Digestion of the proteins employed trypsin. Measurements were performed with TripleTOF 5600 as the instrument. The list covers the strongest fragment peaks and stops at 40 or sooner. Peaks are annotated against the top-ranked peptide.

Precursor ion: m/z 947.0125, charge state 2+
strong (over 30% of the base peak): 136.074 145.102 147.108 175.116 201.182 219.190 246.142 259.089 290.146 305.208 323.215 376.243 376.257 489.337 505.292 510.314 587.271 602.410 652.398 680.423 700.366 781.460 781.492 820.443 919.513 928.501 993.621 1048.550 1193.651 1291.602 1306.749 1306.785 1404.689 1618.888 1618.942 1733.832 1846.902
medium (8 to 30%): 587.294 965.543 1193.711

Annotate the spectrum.
175.116 -> y1 +R | 290.146 -> y2 +N(deam) | 587.271 -> y5 +PAE | 700.366 -> y6 +I | 1291.602 -> y11 | 1404.689 -> y12 +L | 376.243 -> b1 +(itraq8)-A | 489.337 -> b2 +L | 602.410 -> b3 +L | 965.543 -> b6 +SEF | 1193.651 -> b8 +VE | 1306.749 -> b9 +I | 305.208 -> whole tag

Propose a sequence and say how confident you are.
(itraq8)-ALLSEFVEIPAEN(deam)R (0.99)